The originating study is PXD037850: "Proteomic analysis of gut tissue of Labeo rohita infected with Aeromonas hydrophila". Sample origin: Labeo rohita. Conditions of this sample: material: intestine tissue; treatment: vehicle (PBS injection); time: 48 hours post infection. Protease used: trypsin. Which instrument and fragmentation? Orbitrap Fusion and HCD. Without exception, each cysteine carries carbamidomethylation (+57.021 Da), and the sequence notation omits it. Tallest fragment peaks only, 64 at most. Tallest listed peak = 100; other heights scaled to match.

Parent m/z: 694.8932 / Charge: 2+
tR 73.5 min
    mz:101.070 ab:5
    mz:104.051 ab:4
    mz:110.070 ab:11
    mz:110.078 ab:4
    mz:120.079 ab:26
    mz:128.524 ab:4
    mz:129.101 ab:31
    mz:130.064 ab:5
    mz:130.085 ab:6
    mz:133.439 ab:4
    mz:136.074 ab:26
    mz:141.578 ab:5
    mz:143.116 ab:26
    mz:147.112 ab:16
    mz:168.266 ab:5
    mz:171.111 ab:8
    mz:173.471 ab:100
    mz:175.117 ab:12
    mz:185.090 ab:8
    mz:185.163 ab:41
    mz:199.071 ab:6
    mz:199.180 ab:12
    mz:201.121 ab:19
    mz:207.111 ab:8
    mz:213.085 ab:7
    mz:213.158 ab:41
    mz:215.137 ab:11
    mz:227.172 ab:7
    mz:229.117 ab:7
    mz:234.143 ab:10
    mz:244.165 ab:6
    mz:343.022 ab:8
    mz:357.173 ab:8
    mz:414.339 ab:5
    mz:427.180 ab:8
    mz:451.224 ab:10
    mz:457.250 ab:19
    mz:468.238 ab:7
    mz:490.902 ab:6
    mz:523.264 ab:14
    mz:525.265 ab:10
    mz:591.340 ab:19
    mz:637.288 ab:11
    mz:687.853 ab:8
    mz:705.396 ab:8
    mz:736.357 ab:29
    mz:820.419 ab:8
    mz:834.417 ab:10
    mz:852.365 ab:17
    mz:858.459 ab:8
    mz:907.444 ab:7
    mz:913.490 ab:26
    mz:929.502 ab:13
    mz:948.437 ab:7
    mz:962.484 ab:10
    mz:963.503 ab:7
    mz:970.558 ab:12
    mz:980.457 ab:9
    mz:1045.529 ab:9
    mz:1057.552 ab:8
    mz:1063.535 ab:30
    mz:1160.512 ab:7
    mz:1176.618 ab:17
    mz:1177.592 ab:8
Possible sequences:
1) VLLTQENPFLSK	0.99
Modified residues: none; Chemical formula: C64H105N15O19; Explained intensity: 34%; Bonds covered: 8 of 11; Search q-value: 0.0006; Order taken from the database: V1-L2, P8-L10
Peak labels: 101.070 [Q immonium], 120.079 [F immonium], 129.101 [y1-H2O], 130.085 [y1-NH3], 147.112 [y1], 185.163 [a2], 213.158 [b2], 234.143 [y2], 523.264 [y9-H2O++], 591.340 [y5], 705.396 [y6], 834.417 [y7], 962.484 [y8], 1045.529 [y9-H2O], 1063.535 [y9], 1176.618 [y10]